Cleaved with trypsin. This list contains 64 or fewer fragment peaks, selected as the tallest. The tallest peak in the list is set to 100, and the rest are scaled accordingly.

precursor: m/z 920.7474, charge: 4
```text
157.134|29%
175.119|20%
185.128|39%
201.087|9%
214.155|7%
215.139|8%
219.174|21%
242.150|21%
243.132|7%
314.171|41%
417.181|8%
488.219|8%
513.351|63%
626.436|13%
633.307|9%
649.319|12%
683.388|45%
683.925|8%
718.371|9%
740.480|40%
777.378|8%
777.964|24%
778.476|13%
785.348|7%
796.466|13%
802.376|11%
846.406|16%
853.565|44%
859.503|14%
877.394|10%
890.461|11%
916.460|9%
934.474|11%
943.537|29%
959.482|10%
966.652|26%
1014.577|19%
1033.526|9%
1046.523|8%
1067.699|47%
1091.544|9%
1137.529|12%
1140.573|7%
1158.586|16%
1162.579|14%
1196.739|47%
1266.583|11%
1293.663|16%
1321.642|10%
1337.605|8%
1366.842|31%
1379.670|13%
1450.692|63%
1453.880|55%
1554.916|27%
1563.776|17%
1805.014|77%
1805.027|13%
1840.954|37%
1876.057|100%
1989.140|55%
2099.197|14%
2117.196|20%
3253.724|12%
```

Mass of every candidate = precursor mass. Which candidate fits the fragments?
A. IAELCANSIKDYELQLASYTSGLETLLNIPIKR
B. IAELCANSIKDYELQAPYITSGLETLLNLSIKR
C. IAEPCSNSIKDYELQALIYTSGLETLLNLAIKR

Which one? A, IAELCANSIKDYELQLASYTSGLETLLNIPIKR.

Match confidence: 99%
Ions assigned:
m/z 157.134: a2
m/z 175.119: y1
m/z 185.128: b2
m/z 201.087: int(AE)
m/z 214.155: int(LQ-CO)
m/z 215.139: int(TL)
m/z 242.150: int(LQ)
m/z 243.132: int(EL)
m/z 314.171: b3
m/z 417.181: int(AELC)
m/z 513.351: y4
m/z 626.436: y5
m/z 683.925: y12(2+)
m/z 740.480: y6
m/z 777.964: y14(2+)
m/z 785.348: b8-NH3
m/z 802.376: b8
m/z 853.565: y7
m/z 859.503: y15(2+)
m/z 966.652: y8
m/z 1067.699: y9
m/z 1140.573: b11-H2O
m/z 1158.586: b11
m/z 1196.739: y10
m/z 1321.642: b12
m/z 1366.842: y12
m/z 1450.692: b13
m/z 1453.880: y13
m/z 1554.916: y14
m/z 1563.776: b14
m/z 1805.014: y16
m/z 1876.057: y17
m/z 1989.140: y18
m/z 2099.197: y19-H2O
m/z 2117.196: y19
m/z 3253.724: y29